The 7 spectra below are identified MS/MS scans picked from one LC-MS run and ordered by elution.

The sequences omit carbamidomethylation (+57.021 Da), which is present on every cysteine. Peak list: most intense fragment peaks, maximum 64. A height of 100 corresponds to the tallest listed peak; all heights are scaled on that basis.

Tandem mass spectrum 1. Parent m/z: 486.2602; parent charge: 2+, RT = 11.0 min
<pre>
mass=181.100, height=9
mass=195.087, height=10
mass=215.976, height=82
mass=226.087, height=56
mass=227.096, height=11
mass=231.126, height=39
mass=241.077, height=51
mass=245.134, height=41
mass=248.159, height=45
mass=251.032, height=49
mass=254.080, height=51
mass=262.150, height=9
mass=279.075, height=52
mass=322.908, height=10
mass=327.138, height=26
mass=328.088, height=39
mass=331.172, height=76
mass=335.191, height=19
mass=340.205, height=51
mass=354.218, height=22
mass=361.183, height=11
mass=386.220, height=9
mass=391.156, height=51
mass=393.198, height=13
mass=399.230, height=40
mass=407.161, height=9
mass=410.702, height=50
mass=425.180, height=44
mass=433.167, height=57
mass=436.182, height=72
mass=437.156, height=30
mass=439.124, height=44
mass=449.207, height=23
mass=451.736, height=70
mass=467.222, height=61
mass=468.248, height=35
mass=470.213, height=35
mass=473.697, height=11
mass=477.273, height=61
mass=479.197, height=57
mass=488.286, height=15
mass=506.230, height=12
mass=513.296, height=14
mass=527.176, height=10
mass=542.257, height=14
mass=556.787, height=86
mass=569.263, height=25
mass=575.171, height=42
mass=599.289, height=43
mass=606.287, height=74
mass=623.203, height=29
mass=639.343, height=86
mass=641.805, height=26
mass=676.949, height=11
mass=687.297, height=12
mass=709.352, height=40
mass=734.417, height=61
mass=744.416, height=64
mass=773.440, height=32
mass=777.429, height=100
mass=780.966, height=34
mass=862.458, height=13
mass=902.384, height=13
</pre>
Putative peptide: GHTEVLSTK
How sure: 0.90
Assignments:
<pre>
mass=181.100, height=9 [?]
mass=195.087, height=10 [b2]
mass=215.976, height=82 [?]
mass=226.087, height=56 [?]
mass=227.096, height=11 [?]
mass=231.126, height=39 [?]
mass=241.077, height=51 [?]
mass=245.134, height=41 [?]
mass=248.159, height=45 [y2]
mass=251.032, height=49 [?]
mass=254.080, height=51 [?]
mass=262.150, height=9 [?]
mass=279.075, height=52 [?]
mass=322.908, height=10 [?]
mass=327.138, height=26 [?]
mass=328.088, height=39 [?]
mass=331.172, height=76 [?]
mass=335.191, height=19 [y3]
mass=340.205, height=51 [?]
mass=354.218, height=22 [?]
mass=361.183, height=11 [?]
mass=386.220, height=9 [?]
mass=391.156, height=51 [?]
mass=393.198, height=13 [?]
mass=399.230, height=40 [?]
mass=407.161, height=9 [b4-H2O]
mass=410.702, height=50 [?]
mass=425.180, height=44 [b4]
mass=433.167, height=57 [?]
mass=436.182, height=72 [?]
mass=437.156, height=30 [?]
mass=439.124, height=44 [?]
mass=449.207, height=23 [?]
mass=451.736, height=70 [?]
mass=467.222, height=61 [?]
mass=468.248, height=35 [?]
mass=470.213, height=35 [?]
mass=473.697, height=11 [?]
mass=477.273, height=61 [?]
mass=479.197, height=57 [?]
mass=488.286, height=15 [?]
mass=506.230, height=12 [b5-H2O]
mass=513.296, height=14 [?]
mass=527.176, height=10 [?]
mass=542.257, height=14 [?]
mass=556.787, height=86 [?]
mass=569.263, height=25 [?]
mass=575.171, height=42 [?]
mass=599.289, height=43 [?]
mass=606.287, height=74 [?]
mass=623.203, height=29 [?]
mass=639.343, height=86 [?]
mass=641.805, height=26 [?]
mass=676.949, height=11 [?]
mass=687.297, height=12 [?]
mass=709.352, height=40 [?]
mass=734.417, height=61 [?]
mass=744.416, height=64 [?]
mass=773.440, height=32 [?]
mass=777.429, height=100 [y7]
mass=780.966, height=34 [?]
mass=862.458, height=13 [?]
mass=902.384, height=13 [?]
</pre>

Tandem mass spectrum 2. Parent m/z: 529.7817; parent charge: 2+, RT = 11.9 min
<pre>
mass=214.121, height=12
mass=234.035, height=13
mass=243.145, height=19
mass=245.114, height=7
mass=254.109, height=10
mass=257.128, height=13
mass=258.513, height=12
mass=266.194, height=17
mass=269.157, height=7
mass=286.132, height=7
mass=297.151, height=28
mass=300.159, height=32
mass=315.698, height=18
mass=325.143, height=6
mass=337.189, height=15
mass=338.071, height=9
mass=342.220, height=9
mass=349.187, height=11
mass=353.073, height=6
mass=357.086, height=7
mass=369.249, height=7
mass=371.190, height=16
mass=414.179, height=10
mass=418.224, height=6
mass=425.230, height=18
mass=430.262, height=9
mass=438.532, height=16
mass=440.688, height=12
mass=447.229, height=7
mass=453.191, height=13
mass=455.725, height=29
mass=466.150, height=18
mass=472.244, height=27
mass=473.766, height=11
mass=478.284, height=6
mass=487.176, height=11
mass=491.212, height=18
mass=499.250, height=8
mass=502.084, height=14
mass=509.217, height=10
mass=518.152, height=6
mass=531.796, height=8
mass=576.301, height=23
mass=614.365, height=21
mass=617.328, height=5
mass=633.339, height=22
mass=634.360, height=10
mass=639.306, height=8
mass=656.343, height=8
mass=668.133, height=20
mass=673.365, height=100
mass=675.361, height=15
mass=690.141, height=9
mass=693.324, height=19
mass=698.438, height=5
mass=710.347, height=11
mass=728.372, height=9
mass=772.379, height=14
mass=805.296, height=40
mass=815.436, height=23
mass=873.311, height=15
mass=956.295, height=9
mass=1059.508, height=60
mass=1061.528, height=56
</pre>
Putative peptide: AATAAPSSLNR
How sure: 0.90
Assignments:
<pre>
mass=214.121, height=12 [?]
mass=234.035, height=13 [?]
mass=243.145, height=19 [?]
mass=245.114, height=7 [?]
mass=254.109, height=10 [?]
mass=257.128, height=13 [?]
mass=258.513, height=12 [?]
mass=266.194, height=17 [?]
mass=269.157, height=7 [?]
mass=286.132, height=7 [?]
mass=297.151, height=28 [b4-H2O]
mass=300.159, height=32 [?]
mass=315.698, height=18 [?]
mass=325.143, height=6 [?]
mass=337.189, height=15 [y6(2+)]
mass=338.071, height=9 [?]
mass=342.220, height=9 [?]
mass=349.187, height=11 [?]
mass=353.073, height=6 [?]
mass=357.086, height=7 [?]
mass=369.249, height=7 [?]
mass=371.190, height=16 [?]
mass=414.179, height=10 [?]
mass=418.224, height=6 [?]
mass=425.230, height=18 [?]
mass=430.262, height=9 [?]
mass=438.532, height=16 [?]
mass=440.688, height=12 [?]
mass=447.229, height=7 [?]
mass=453.191, height=13 [?]
mass=455.725, height=29 [?]
mass=466.150, height=18 [?]
mass=472.244, height=27 [y4-NH3]
mass=473.766, height=11 [?]
mass=478.284, height=6 [?]
mass=487.176, height=11 [?]
mass=491.212, height=18 [?]
mass=499.250, height=8 [internal PSSLN]
mass=502.084, height=14 [?]
mass=509.217, height=10 [?]
mass=518.152, height=6 [?]
mass=531.796, height=8 [?]
mass=576.301, height=23 [y5]
mass=614.365, height=21 [?]
mass=617.328, height=5 [?]
mass=633.339, height=22 [?]
mass=634.360, height=10 [?]
mass=639.306, height=8 [b8-H2O]
mass=656.343, height=8 [y6-NH3]
mass=668.133, height=20 [?]
mass=673.365, height=100 [y6]
mass=675.361, height=15 [?]
mass=690.141, height=9 [?]
mass=693.324, height=19 [?]
mass=698.438, height=5 [?]
mass=710.347, height=11 [?]
mass=728.372, height=9 [?]
mass=772.379, height=14 [?]
mass=805.296, height=40 [?]
mass=815.436, height=23 [y8]
mass=873.311, height=15 [?]
mass=956.295, height=9 [?]
mass=1059.508, height=60 [?]
mass=1061.528, height=56 [?]
</pre>

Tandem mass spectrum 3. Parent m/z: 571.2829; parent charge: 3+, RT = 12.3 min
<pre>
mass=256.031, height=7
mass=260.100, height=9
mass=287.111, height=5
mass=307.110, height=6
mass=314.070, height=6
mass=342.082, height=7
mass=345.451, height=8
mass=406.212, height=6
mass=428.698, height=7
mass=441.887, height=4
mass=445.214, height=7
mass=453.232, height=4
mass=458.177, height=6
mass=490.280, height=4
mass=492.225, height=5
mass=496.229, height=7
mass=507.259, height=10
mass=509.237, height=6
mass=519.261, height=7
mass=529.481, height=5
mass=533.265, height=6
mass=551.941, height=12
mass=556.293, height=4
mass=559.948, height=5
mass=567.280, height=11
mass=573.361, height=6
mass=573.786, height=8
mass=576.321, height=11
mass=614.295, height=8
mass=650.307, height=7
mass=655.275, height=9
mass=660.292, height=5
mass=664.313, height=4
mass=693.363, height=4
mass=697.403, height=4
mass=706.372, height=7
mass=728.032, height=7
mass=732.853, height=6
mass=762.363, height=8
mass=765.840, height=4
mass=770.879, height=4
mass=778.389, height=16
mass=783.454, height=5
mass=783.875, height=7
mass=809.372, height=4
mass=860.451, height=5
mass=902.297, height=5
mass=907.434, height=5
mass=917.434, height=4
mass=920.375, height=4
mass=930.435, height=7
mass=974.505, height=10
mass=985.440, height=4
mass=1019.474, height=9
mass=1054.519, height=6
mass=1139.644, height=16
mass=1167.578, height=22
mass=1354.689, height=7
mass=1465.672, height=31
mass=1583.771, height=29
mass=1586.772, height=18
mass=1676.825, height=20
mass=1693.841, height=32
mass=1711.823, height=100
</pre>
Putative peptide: KTEGELFESDKEATK
How sure: 0.90
Assignments:
<pre>
mass=256.031, height=7 [?]
mass=260.100, height=9 [?]
mass=287.111, height=5 [?]
mass=307.110, height=6 [?]
mass=314.070, height=6 [?]
mass=342.082, height=7 [?]
mass=345.451, height=8 [?]
mass=406.212, height=6 [?]
mass=428.698, height=7 [?]
mass=441.887, height=4 [?]
mass=445.214, height=7 [y8-H2O(2+)]
mass=453.232, height=4 [?]
mass=458.177, height=6 [?]
mass=490.280, height=4 [?]
mass=492.225, height=5 [?]
mass=496.229, height=7 [?]
mass=507.259, height=10 [?]
mass=509.237, height=6 [?]
mass=519.261, height=7 [?]
mass=529.481, height=5 [?]
mass=533.265, height=6 [?]
mass=551.941, height=12 [?]
mass=556.293, height=4 [?]
mass=559.948, height=5 [?]
mass=567.280, height=11 [?]
mass=573.361, height=6 [?]
mass=573.786, height=8 [?]
mass=576.321, height=11 [?]
mass=614.295, height=8 [?]
mass=650.307, height=7 [?]
mass=655.275, height=9 [?]
mass=660.292, height=5 [?]
mass=664.313, height=4 [?]
mass=693.363, height=4 [?]
mass=697.403, height=4 [?]
mass=706.372, height=7 [?]
mass=728.032, height=7 [?]
mass=732.853, height=6 [b13(2+)]
mass=762.363, height=8 [?]
mass=765.840, height=4 [?]
mass=770.879, height=4 [?]
mass=778.389, height=16 [y7]
mass=783.454, height=5 [?]
mass=783.875, height=7 [y14-NH3(2+)]
mass=809.372, height=4 [?]
mass=860.451, height=5 [?]
mass=902.297, height=5 [?]
mass=907.434, height=5 [y8]
mass=917.434, height=4 [b8-NH3]
mass=920.375, height=4 [?]
mass=930.435, height=7 [?]
mass=974.505, height=10 [?]
mass=985.440, height=4 [?]
mass=1019.474, height=9 [?]
mass=1054.519, height=6 [y9]
mass=1139.644, height=16 [?]
mass=1167.578, height=22 [y10]
mass=1354.689, height=7 [?]
mass=1465.672, height=31 [y13-NH3]
mass=1583.771, height=29 [y14]
mass=1586.772, height=18 [?]
mass=1676.825, height=20 [?]
mass=1693.841, height=32 [?]
mass=1711.823, height=100 [?]
</pre>

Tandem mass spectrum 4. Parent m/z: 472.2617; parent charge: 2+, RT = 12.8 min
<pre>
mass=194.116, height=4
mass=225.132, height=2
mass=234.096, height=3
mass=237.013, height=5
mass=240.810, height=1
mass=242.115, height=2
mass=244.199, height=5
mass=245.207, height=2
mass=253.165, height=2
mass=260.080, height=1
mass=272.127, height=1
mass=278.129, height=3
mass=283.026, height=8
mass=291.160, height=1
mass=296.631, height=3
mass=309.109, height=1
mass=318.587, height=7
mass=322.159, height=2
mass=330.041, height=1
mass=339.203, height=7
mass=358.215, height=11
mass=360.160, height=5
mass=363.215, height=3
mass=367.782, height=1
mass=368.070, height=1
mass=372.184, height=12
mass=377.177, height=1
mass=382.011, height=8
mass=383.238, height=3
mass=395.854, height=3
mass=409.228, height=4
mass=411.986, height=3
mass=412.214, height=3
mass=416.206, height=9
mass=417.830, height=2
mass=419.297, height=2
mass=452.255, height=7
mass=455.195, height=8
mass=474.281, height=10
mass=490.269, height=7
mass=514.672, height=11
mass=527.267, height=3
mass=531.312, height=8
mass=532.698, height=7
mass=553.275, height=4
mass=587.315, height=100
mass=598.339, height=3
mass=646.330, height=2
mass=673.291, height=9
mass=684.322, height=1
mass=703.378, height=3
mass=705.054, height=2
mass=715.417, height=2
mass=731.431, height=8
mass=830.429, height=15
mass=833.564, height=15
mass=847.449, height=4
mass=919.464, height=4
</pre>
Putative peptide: DLKPLSDR
How sure: 0.90
Assignments:
<pre>
mass=194.116, height=4 [?]
mass=225.132, height=2 [?]
mass=234.096, height=3 [?]
mass=237.013, height=5 [?]
mass=240.810, height=1 [?]
mass=242.115, height=2 [?]
mass=244.199, height=5 [?]
mass=245.207, height=2 [?]
mass=253.165, height=2 [?]
mass=260.080, height=1 [?]
mass=272.127, height=1 [?]
mass=278.129, height=3 [?]
mass=283.026, height=8 [?]
mass=291.160, height=1 [?]
mass=296.631, height=3 [?]
mass=309.109, height=1 [?]
mass=318.587, height=7 [?]
mass=322.159, height=2 [?]
mass=330.041, height=1 [?]
mass=339.203, height=7 [b3-H2O]
mass=358.215, height=11 [y6(2+)]
mass=360.160, height=5 [y3-NH3]
mass=363.215, height=3 [?]
mass=367.782, height=1 [?]
mass=368.070, height=1 [?]
mass=372.184, height=12 [?]
mass=377.177, height=1 [y3]
mass=382.011, height=8 [?]
mass=383.238, height=3 [?]
mass=395.854, height=3 [?]
mass=409.228, height=4 [?]
mass=411.986, height=3 [?]
mass=412.214, height=3 [?]
mass=416.206, height=9 [?]
mass=417.830, height=2 [?]
mass=419.297, height=2 [?]
mass=452.255, height=7 [?]
mass=455.195, height=8 [?]
mass=474.281, height=10 [?]
mass=490.269, height=7 [y4]
mass=514.672, height=11 [?]
mass=527.267, height=3 [?]
mass=531.312, height=8 [?]
mass=532.698, height=7 [?]
mass=553.275, height=4 [?]
mass=587.315, height=100 [y5]
mass=598.339, height=3 [?]
mass=646.330, height=2 [?]
mass=673.291, height=9 [?]
mass=684.322, height=1 [?]
mass=703.378, height=3 [?]
mass=705.054, height=2 [?]
mass=715.417, height=2 [y6]
mass=731.431, height=8 [?]
mass=830.429, height=15 [?]
mass=833.564, height=15 [?]
mass=847.449, height=4 [?]
mass=919.464, height=4 [?]
</pre>

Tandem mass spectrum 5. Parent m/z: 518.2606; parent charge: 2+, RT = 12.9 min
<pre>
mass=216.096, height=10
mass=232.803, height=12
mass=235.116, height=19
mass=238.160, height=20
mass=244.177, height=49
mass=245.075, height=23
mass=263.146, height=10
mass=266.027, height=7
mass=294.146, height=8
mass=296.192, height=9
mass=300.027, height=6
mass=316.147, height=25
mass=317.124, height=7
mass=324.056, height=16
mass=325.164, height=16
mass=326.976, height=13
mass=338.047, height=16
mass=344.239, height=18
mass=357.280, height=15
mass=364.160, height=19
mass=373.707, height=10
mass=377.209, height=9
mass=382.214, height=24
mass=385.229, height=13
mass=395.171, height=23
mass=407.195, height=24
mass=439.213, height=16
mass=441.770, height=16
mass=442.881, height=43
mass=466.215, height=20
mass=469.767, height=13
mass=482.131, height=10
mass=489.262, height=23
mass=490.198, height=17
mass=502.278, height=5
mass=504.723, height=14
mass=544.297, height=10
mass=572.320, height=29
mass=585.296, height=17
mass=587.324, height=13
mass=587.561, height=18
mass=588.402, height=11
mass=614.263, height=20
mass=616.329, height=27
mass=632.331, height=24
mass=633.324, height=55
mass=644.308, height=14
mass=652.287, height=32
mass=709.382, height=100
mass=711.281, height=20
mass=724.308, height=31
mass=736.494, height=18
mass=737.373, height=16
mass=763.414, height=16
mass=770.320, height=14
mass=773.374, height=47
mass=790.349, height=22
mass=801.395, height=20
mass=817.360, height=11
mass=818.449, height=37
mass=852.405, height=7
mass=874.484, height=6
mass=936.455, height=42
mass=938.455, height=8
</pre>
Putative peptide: VYGEPM(+15.99)PVK
How sure: 0.90
Assignments:
<pre>
mass=216.096, height=10 [?]
mass=232.803, height=12 [?]
mass=235.116, height=19 [?]
mass=238.160, height=20 [?]
mass=244.177, height=49 [?]
mass=245.075, height=23 [?]
mass=263.146, height=10 [?]
mass=266.027, height=7 [?]
mass=294.146, height=8 [?]
mass=296.192, height=9 [?]
mass=300.027, height=6 [?]
mass=316.147, height=25 [?]
mass=317.124, height=7 [?]
mass=324.056, height=16 [?]
mass=325.164, height=16 [?]
mass=326.976, height=13 [?]
mass=338.047, height=16 [?]
mass=344.239, height=18 [?]
mass=357.280, height=15 [?]
mass=364.160, height=19 [?]
mass=373.707, height=10 [?]
mass=377.209, height=9 [?]
mass=382.214, height=24 [?]
mass=385.229, height=13 [?]
mass=395.171, height=23 [?]
mass=407.195, height=24 [?]
mass=439.213, height=16 [?]
mass=441.770, height=16 [?]
mass=442.881, height=43 [?]
mass=466.215, height=20 [?]
mass=469.767, height=13 [?]
mass=482.131, height=10 [?]
mass=489.262, height=23 [?]
mass=490.198, height=17 [?]
mass=502.278, height=5 [?]
mass=504.723, height=14 [?]
mass=544.297, height=10 [?]
mass=572.320, height=29 [?]
mass=585.296, height=17 [?]
mass=587.324, height=13 [y5]
mass=587.561, height=18 [?]
mass=588.402, height=11 [?]
mass=614.263, height=20 [?]
mass=616.329, height=27 [?]
mass=632.331, height=24 [?]
mass=633.324, height=55 [?]
mass=644.308, height=14 [?]
mass=652.287, height=32 [?]
mass=709.382, height=100 [?]
mass=711.281, height=20 [?]
mass=724.308, height=31 [?]
mass=736.494, height=18 [?]
mass=737.373, height=16 [?]
mass=763.414, height=16 [?]
mass=770.320, height=14 [?]
mass=773.374, height=47 [y7]
mass=790.349, height=22 [b7]
mass=801.395, height=20 [?]
mass=817.360, height=11 [?]
mass=818.449, height=37 [?]
mass=852.405, height=7 [?]
mass=874.484, height=6 [?]
mass=936.455, height=42 [y8]
mass=938.455, height=8 [?]
</pre>

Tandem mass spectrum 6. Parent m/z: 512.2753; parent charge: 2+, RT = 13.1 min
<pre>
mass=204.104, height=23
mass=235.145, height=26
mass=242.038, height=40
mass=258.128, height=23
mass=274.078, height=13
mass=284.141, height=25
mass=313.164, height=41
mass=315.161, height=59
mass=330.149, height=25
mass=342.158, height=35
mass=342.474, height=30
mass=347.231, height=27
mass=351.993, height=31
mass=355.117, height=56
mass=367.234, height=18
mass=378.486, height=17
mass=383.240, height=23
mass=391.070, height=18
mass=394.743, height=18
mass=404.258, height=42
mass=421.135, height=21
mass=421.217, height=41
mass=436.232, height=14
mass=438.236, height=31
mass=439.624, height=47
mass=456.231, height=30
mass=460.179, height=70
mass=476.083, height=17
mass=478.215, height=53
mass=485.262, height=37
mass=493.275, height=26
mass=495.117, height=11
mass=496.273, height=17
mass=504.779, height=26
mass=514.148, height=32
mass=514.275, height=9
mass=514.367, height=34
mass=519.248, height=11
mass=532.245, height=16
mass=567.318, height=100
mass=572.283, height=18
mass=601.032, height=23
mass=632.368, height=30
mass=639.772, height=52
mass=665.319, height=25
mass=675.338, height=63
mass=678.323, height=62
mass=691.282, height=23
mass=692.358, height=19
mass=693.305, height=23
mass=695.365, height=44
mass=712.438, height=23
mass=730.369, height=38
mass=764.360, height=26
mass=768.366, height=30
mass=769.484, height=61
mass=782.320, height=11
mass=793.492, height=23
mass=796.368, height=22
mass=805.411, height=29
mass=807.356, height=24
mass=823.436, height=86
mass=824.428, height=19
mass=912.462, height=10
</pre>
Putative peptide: LSQQYGLSK
How sure: 0.98
Assignments:
<pre>
mass=204.104, height=23 [?]
mass=235.145, height=26 [?]
mass=242.038, height=40 [?]
mass=258.128, height=23 [?]
mass=274.078, height=13 [?]
mass=284.141, height=25 [?]
mass=313.164, height=41 [?]
mass=315.161, height=59 [?]
mass=330.149, height=25 [?]
mass=342.158, height=35 [?]
mass=342.474, height=30 [?]
mass=347.231, height=27 [y3]
mass=351.993, height=31 [?]
mass=355.117, height=56 [?]
mass=367.234, height=18 [?]
mass=378.486, height=17 [?]
mass=383.240, height=23 [?]
mass=391.070, height=18 [?]
mass=394.743, height=18 [?]
mass=404.258, height=42 [?]
mass=421.135, height=21 [?]
mass=421.217, height=41 [?]
mass=436.232, height=14 [?]
mass=438.236, height=31 [?]
mass=439.624, height=47 [?]
mass=456.231, height=30 [?]
mass=460.179, height=70 [?]
mass=476.083, height=17 [?]
mass=478.215, height=53 [?]
mass=485.262, height=37 [?]
mass=493.275, height=26 [?]
mass=495.117, height=11 [?]
mass=496.273, height=17 [?]
mass=504.779, height=26 [?]
mass=514.148, height=32 [?]
mass=514.275, height=9 [?]
mass=514.367, height=34 [?]
mass=519.248, height=11 [?]
mass=532.245, height=16 [?]
mass=567.318, height=100 [y5]
mass=572.283, height=18 [?]
mass=601.032, height=23 [?]
mass=632.368, height=30 [?]
mass=639.772, height=52 [?]
mass=665.319, height=25 [?]
mass=675.338, height=63 [?]
mass=678.323, height=62 [?]
mass=691.282, height=23 [?]
mass=692.358, height=19 [?]
mass=693.305, height=23 [?]
mass=695.365, height=44 [?]
mass=712.438, height=23 [?]
mass=730.369, height=38 [?]
mass=764.360, height=26 [?]
mass=768.366, height=30 [?]
mass=769.484, height=61 [?]
mass=782.320, height=11 [?]
mass=793.492, height=23 [?]
mass=796.368, height=22 [?]
mass=805.411, height=29 [?]
mass=807.356, height=24 [?]
mass=823.436, height=86 [y7]
mass=824.428, height=19 [?]
mass=912.462, height=10 [?]
</pre>

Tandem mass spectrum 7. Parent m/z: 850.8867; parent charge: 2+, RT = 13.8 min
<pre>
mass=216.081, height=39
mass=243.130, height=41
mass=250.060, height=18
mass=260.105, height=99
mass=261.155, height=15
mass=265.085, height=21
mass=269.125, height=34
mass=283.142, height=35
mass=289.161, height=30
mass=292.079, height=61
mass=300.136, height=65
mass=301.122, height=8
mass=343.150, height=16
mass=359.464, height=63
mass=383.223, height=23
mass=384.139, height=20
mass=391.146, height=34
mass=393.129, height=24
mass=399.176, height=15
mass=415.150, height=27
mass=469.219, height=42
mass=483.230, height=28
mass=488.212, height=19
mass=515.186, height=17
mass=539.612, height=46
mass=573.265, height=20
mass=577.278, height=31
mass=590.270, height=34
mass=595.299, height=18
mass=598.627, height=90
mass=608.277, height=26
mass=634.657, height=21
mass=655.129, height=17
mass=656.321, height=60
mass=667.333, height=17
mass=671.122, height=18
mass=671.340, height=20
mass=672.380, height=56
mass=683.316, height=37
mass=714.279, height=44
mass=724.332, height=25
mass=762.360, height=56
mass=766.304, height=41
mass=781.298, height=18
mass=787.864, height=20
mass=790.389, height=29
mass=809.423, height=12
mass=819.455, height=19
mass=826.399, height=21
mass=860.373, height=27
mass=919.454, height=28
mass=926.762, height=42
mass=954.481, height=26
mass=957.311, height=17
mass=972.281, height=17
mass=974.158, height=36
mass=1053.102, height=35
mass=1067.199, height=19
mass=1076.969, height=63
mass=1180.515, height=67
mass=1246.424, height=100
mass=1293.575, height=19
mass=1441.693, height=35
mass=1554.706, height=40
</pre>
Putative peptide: VCMLGDAQHVDQAEK
How sure: 0.90
Assignments:
<pre>
mass=216.081, height=39 [?]
mass=243.130, height=41 [?]
mass=250.060, height=18 [?]
mass=260.105, height=99 [b2]
mass=261.155, height=15 [?]
mass=265.085, height=21 [?]
mass=269.125, height=34 [?]
mass=283.142, height=35 [?]
mass=289.161, height=30 [?]
mass=292.079, height=61 [?]
mass=300.136, height=65 [?]
mass=301.122, height=8 [?]
mass=343.150, height=16 [?]
mass=359.464, height=63 [?]
mass=383.223, height=23 [?]
mass=384.139, height=20 [?]
mass=391.146, height=34 [b3]
mass=393.129, height=24 [?]
mass=399.176, height=15 [?]
mass=415.150, height=27 [?]
mass=469.219, height=42 [y8-NH3(2+)]
mass=483.230, height=28 [?]
mass=488.212, height=19 [?]
mass=515.186, height=17 [?]
mass=539.612, height=46 [?]
mass=573.265, height=20 [?]
mass=577.278, height=31 [?]
mass=590.270, height=34 [y5]
mass=595.299, height=18 [?]
mass=598.627, height=90 [?]
mass=608.277, height=26 [?]
mass=634.657, height=21 [?]
mass=655.129, height=17 [?]
mass=656.321, height=60 [?]
mass=667.333, height=17 [?]
mass=671.122, height=18 [?]
mass=671.340, height=20 [y6-H2O]
mass=672.380, height=56 [?]
mass=683.316, height=37 [?]
mass=714.279, height=44 [?]
mass=724.332, height=25 [?]
mass=762.360, height=56 [?]
mass=766.304, height=41 [?]
mass=781.298, height=18 [?]
mass=787.864, height=20 [?]
mass=790.389, height=29 [?]
mass=809.423, height=12 [?]
mass=819.455, height=19 [?]
mass=826.399, height=21 [y7]
mass=860.373, height=27 [?]
mass=919.454, height=28 [?]
mass=926.762, height=42 [?]
mass=954.481, height=26 [y8]
mass=957.311, height=17 [?]
mass=972.281, height=17 [?]
mass=974.158, height=36 [?]
mass=1053.102, height=35 [?]
mass=1067.199, height=19 [?]
mass=1076.969, height=63 [?]
mass=1180.515, height=67 [y11-NH3]
mass=1246.424, height=100 [?]
mass=1293.575, height=19 [?]
mass=1441.693, height=35 [y13]
mass=1554.706, height=40 [?]
</pre>

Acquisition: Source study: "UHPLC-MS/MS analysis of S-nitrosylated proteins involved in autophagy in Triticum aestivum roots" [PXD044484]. The sample was obtained from Triticum aestivum. Water-soluble root proteins separated by SDS-PAGE; immunoreactive bands excised, reduced (DTT), alkylated, in-gel trypsin digested, RP-SPE cleaned; nanoElute C18 40 cm nano-LC on timsTOF Pro, positive mode data-dependent MS/MS. Recorded for this sample: strain: Kazanskaya Yubileinaya; material: root tips; extract: water-soluble proteins, in-gel trypsin digest of excised gel band. Proteins were digested with trypsin. Mass spectrometer: timsTOF Pro 2.